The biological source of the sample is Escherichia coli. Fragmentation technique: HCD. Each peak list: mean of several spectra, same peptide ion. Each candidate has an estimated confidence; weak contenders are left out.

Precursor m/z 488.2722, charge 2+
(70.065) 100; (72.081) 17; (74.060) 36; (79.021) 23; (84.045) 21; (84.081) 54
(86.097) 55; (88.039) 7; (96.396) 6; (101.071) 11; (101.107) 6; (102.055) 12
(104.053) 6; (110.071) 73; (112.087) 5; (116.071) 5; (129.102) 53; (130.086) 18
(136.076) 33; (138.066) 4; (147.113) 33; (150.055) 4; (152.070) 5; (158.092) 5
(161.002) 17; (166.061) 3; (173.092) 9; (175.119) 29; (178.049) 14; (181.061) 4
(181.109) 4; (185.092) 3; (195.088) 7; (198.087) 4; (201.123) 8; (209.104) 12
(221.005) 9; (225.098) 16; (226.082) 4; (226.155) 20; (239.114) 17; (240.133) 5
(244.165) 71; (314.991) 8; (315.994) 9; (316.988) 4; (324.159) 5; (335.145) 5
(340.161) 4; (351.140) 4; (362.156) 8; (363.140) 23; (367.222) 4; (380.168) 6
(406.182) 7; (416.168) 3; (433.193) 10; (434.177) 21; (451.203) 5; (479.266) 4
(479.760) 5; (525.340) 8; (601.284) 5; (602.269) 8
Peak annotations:
ion	m/z
P immonium	70.065
Q-NH3 immonium	84.045
K-NH3 immonium	84.081
L/I immonium	86.097
a1	101.071
K immonium	101.107
H immonium	110.071
y1-H2O	129.102
y1-NH3	130.086
y1	147.113
HA-CO internal	181.109
HA internal	209.104
b2-H2O	225.098
b2-NH3	226.082
y2-H2O	226.155
APA internal	240.133
y2	244.165
b3-H2O	362.156
b3-NH3	363.140
y7²⁺	367.222
b3	380.168
b4-H2O	433.193
b4-NH3	434.177
b4	451.203
p-H2O²⁺	479.266
p-NH3²⁺	479.760
y5	525.340
b6-H2O	601.284
b6-NH3	602.269
Potential peptides:
  QNHAPALPK 99%
Formula: C43H70N14O12
Explained intensity: 66%